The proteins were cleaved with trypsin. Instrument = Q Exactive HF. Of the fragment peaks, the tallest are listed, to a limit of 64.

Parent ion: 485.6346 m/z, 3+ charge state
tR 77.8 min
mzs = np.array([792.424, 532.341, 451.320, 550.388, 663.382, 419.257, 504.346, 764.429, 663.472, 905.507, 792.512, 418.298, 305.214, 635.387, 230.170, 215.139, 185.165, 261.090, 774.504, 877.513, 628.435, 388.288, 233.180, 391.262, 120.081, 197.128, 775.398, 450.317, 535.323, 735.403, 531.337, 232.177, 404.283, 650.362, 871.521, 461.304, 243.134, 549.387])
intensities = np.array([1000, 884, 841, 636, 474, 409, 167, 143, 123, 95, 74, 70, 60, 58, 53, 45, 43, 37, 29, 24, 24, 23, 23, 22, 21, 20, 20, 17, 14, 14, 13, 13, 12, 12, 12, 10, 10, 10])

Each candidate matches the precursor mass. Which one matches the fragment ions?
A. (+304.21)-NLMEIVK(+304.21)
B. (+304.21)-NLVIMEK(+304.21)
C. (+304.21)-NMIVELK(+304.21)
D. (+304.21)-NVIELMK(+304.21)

Choose A, (+304.21)-NLMEIVK(+304.21). Totals of matched b and y ions: 9 for A, 3 for B, 4 for C and 2 for D.

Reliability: very strong
Ion assignments: 451.320 [y1] | 550.388 [y2] | 663.472 [y3] | 792.512 [y4] | 419.257 [b1] | 532.341 [b2] | 663.382 [b3] | 792.424 [b4] | 905.507 [b5] | 774.504 [y4-H2O] | 775.398 [b4-NH3] | 391.262 [a1] | 504.346 [a2] | 635.387 [a3] | 764.429 [a4] | 877.513 [a5] | 215.139 [internal-EI-CO] | 243.134 [internal-EI] | 261.090 [internal-ME] | 305.214 [whole tag]